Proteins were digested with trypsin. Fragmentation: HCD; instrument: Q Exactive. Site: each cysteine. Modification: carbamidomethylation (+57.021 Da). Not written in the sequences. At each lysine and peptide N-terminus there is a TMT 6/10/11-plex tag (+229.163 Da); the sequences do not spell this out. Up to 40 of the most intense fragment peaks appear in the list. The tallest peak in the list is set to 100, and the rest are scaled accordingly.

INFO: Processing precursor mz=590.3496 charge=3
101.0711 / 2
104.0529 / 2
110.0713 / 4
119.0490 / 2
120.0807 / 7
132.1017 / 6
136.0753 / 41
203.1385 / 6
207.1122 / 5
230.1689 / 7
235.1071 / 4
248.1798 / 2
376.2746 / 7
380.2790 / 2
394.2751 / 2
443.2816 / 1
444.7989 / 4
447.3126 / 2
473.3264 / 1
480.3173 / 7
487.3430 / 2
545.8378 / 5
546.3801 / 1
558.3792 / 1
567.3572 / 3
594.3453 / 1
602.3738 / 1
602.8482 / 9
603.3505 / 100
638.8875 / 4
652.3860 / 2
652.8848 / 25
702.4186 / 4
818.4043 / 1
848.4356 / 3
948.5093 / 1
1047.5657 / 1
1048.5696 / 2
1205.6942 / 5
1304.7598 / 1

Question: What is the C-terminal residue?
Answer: Leucine or isoleucine, L/I.

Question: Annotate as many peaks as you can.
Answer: M immonium 104.0529, y1+ 132.1017, Y immonium 136.0753, y2+ 203.1385, internal-YA-CO 207.1122, tag ion 230.1689, internal-YA 235.1071, b3++ 394.2751, b4++ 444.7989, b5++ 480.3173, b6++ 545.8378, b7-H2O++ 594.3453, b7++ 603.3505, b8++ 652.8848, b9++ 702.4186, b7+ 1205.6942, b8+ 1304.7598

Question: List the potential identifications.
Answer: KTVTAMDVVYAL, 99%

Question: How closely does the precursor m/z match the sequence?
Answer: Theory gives m/z 590.3476; the error is then +3.3 ppm.